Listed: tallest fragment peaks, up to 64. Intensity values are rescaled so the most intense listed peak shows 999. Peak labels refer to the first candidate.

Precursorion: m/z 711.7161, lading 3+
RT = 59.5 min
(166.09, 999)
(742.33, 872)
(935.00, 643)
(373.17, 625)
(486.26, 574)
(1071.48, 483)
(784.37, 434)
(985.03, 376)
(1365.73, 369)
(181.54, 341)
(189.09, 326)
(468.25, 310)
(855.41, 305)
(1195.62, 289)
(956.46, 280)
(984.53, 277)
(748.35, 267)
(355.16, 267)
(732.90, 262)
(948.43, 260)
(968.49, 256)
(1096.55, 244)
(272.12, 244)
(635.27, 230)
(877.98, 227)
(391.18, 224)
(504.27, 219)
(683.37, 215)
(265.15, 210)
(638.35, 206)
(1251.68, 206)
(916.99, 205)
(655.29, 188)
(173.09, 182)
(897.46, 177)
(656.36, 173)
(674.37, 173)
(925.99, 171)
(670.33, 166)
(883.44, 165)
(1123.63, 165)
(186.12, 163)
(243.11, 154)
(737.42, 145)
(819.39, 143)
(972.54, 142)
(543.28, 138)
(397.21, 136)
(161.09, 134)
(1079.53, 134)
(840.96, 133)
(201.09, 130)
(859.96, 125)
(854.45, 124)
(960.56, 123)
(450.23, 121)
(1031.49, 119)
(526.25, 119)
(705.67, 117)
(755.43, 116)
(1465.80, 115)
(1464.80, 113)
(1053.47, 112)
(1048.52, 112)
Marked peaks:
161.09 → a_2
166.09 → y_1
189.09 → b_2
265.15 → y_2
272.12 → b_3-H2O
373.17 → b_4-H2O
391.18 → b_4
486.26 → b_5-H2O
504.27 → b_5
543.28 → b_6-H2O
656.36 → b_7-H2O
674.37 → b_7
755.43 → b_8-H2O
877.98 → b_17^2
925.99 → b_18-H2O^2
935.00 → b_18^2
972.54 → b_10
984.53 → b_19^2
985.03 → b_19^2+i
1031.49 → y_9-NH3
1048.52 → y_9
Proposed peptide: STTTIGLVQALGAHLYQNVF
How sure: 0.99
Mods: none | Formula: C97H153N25O29 | Theoretical neutral mass: 2132.1266 Da | Error: -0.1 ppm | Share of listed intensity explained: 39% | Bonds covered: 9 of 19 | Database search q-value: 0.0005 | Taxon: Homo sapiens | Termini: one end was not made by the enzyme | Residues the ladder does not order: S1-T2, G6-L7, V8-A10, G12-Q17

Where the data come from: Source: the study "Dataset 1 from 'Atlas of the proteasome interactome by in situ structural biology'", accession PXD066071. Species of origin: Homo sapiens. The sample: treatment: in situ SDA crosslinking with UV; fraction: SEC fraction 6. The protease here was trypsin. Instrument = Orbitrap Eclipse.